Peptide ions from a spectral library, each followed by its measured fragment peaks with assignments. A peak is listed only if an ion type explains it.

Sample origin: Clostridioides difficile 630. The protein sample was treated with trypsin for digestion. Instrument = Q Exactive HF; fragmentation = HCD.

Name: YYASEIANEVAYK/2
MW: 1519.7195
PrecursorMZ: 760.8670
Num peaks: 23
129.1025 374 y1-18
130.0867 128 y1-17
136.0760 999 immonium Y
147.1132 179 y1
159.0770 32 AS internal
171.1132 29 VA internal
217.0819 31 SE internal
299.1392 752 a2
310.1781 44 y2
315.1317 31 ANE internal
327.1333 263 b2
343.1625 57 NEV internal
381.2150 157 y3
398.1712 53 b3
414.1997 36 ANEV internal
480.2826 45 y4
609.3281 44 y5
723.3713 45 y6
794.4069 250 y7
907.4882 116 y8
1036.5223 51 y9
1123.5687 169 y10
1194.6044 180 y11
Assignment confidence: 99%

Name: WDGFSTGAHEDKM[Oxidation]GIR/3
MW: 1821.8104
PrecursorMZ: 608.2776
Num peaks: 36
110.0718 149 immonium H
120.0813 398 immonium F
159.0919 999 immonium W
175.1192 171 y1
274.1175 53 a2
302.1144 108 b2
345.2244 126 y3
359.1352 51 b3
428.2625 31 y4-64
469.2446 93 y8-64^2+
492.2568 43 y4
501.2473 167 y8^2+
533.2764 157 y10-64^2+
556.3594 117 y5-64
565.2747 120 y10^2+
583.7982 179 y11-64^2+
615.7980 145 y11^2+
620.3541 55 y5
627.3116 268 y12-64^2+
659.3157 246 y12^2+
671.3840 108 y6-64
729.3626 288 y14-64^2+
732.8465 109 y13^2+
735.3809 123 y6
761.3563 224 y14^2+
761.8599 239 y14^2+ isotope
786.8783 222 y15-64^2+
800.4220 155 y7-64
818.8716 123 y15^2+
819.3696 225 y15^2+ isotope
864.4203 118 y7
937.4858 155 y8-64
1001.4841 133 y8
1065.5464 101 y10-64
1129.5420 90 y10
1253.6180 47 y12-64
Assignment confidence: 99%

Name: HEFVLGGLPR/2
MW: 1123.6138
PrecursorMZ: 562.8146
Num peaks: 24
110.0718 994 immonium H
120.0813 203 immonium F
158.0927 15 y1-17
175.1194 22 y1
239.1144 330 a2
249.0985 217 b2-18
255.1455 198 y2-17
267.1090 615 b2
272.1713 74 y2
327.2033 12 VLGG internal
396.1675 256 b3-18
414.1777 119 b3
442.2796 21 y4
485.2499 20 a4
499.3000 245 y5
513.2497 72 b4
553.8117 19 p-18^2+
612.3834 314 y6
626.3329 16 b5
711.4524 274 y7
740.3705 11 b7
858.5202 999 y8
969.5483 35 y9-18
987.5637 532 y9
Assignment confidence: 99%

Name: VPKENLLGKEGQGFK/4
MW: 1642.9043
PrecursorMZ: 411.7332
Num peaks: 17
120.0810 243 immonium F
129.1026 999 y1-18
130.0864 205 y1-17
147.1133 272 y1
294.1826 42 y2
397.2105 38 y7^2+
425.7257 141 y8^2+
482.2657 53 y9^2+
515.6190 169 y14^3+
536.2822 143 y5
660.3499 47 y12^2+
665.3265 234 y6
724.3971 157 y13^2+
793.4173 44 y7
832.4279 42 y8-18
850.4373 296 y8
963.5192 58 y9
Assignment confidence: 99%